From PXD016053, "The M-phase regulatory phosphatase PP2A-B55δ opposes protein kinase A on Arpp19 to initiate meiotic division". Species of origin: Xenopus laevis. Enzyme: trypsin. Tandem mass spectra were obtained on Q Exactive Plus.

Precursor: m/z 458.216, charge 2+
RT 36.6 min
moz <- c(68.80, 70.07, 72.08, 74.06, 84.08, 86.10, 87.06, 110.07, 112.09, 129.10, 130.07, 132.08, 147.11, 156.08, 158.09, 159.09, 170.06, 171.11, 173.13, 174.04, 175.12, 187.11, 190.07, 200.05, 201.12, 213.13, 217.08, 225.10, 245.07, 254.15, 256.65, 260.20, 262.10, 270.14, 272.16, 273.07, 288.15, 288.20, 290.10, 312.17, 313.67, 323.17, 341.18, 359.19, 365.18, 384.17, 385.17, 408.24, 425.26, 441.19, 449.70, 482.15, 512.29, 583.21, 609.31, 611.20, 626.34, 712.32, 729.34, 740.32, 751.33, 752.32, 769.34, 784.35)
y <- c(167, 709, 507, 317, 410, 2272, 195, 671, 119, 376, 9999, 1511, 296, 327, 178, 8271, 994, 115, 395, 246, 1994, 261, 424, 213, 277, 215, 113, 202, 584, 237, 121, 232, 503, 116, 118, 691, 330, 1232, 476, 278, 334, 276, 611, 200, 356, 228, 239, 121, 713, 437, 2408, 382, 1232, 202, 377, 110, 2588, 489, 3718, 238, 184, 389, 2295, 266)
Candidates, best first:
  WCNSHLR, 0.99
Mods: none | Molecular formula: C39H58N14O10S | Theoretical neutral mass: 914.4181 Da | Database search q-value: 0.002 | Precursor neutral mass: 914.417 Da | Cleavage: one end was not made by the enzyme | Residues whose order the peaks leave open: none
Assignments: 175.12 -> y1+; 288.20 -> y2+; 425.26 -> y3+; 512.29 -> y4+; 256.65 -> y4++; 626.34 -> y5+; 313.67 -> y5++; 729.34 -> y6+; 365.18 -> y6++; 290.10 -> b2+; 158.09 -> y1-NH3+; 408.24 -> y3-NH3+; 609.31 -> y5-NH3+; 712.32 -> y6-NH3+; 611.20 -> b5-NH3+; 262.10 -> a2+; 449.70 -> precursor-NH3++; 225.10 -> int. SH; 86.10 -> Imm-L/I; 87.06 -> Imm-N; 110.07 -> Imm-H; 112.09 -> Imm-R-NH3; 159.09 -> Imm-W